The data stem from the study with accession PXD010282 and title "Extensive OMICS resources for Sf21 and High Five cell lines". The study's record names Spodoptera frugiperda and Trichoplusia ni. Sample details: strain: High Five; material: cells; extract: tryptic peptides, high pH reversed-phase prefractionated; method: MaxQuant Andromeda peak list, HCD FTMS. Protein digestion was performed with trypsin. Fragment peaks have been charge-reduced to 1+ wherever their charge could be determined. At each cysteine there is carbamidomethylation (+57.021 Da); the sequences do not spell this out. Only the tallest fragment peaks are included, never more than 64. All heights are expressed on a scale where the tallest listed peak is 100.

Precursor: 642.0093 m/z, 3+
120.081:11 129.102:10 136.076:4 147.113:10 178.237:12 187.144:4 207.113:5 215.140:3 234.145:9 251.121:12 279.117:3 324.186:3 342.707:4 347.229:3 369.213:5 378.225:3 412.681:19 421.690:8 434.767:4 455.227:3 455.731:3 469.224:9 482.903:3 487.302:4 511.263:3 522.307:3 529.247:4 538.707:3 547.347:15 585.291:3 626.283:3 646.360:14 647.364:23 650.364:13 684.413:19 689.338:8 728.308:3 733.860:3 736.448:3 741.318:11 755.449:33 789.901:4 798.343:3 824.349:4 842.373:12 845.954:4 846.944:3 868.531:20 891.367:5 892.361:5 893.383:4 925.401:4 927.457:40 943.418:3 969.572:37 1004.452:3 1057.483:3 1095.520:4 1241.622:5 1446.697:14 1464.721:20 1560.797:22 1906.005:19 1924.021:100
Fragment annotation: 147.113: y_1, 234.145: y_2, 347.229: y_3, 547.347: y_5, 684.413: y_6, 342.707: y_6++, 755.449: y_7, 378.225: y_7++, 868.531: y_8, 434.767: y_8++, 969.572: y_9, 511.263: b_4, 626.283: b_5, 741.318: b_6, 842.373: b_7, 421.690: b_7++, 585.291: b_10++, 689.338: b_12++, 1464.721: b_13, 845.954: b_15++, 129.102: y_1-H2O, 369.213: y_7-H2O++, 824.349: b_7-H2O, 412.681: b_7-H2O++, 469.224: b_8-H2O++, 1446.697: b_13-H2O, 1924.021: parent, 187.144: int TI-CO, 215.140: int TI
Best candidate: [Gln->pyro-Glu]-QRDKDDTITLAHSILSK
Certainty: 0.99
Close rivals: none close
Modified residues: cyclisation to pyroglutamate on the N-terminus | Elemental formula: C82H138N24O29 | Calculated mass: 1923.0062 Da | Precursor error: -0.0 ppm | Share of listed intensity explained: 60% | Bond coverage: 13 of 16 | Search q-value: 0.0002 | Protein: Uncharacterized protein LOC113494126 isoform X1 (LOC113494126, A0A7E5VIJ3) | Location: 8527-8543 | Precursor neutral mass: 1923.006 Da | Order not fixed by the main ion series: Q1-K4